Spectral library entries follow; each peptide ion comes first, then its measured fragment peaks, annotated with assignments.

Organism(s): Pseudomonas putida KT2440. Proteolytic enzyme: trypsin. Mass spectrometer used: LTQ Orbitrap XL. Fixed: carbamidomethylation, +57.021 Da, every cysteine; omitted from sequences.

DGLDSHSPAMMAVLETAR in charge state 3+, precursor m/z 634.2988
136.075 12
143.118 3
159.092 25
175.119 12 y1
218.150 12
240.098 25
347.205 20 y3
468.211 3
476.245 58 y4
506.214 6 b10++
560.311 11
571.730 3 b11++
589.329 100 y5
688.398 69 y6
712.287 18 b7
759.435 51 y7
880.376 37 b9
890.478 19 y8
1011.414 59 b10
1142.453 6 b11
1155.644 7
1213.499 12 b12
1214.483 7
P(correct): 99%

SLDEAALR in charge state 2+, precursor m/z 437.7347
70.066 30
72.081 71
84.081 6
86.097 100 immonium L/I
87.056 6
88.040 8 immonium D
120.080 6
129.102 28
136.076 8
141.102 6
157.133 8
159.076 22
169.097 11
171.149 23
173.128 97 a2
175.119 22 y1
185.166 5
186.122 6
199.143 2
201.123 19 b2
249.159 5
380.203 10
430.279 6 y4
464.250 10
559.315 6 y5
597.330 3
674.345 51 y6
759.397 10
P(correct): 98%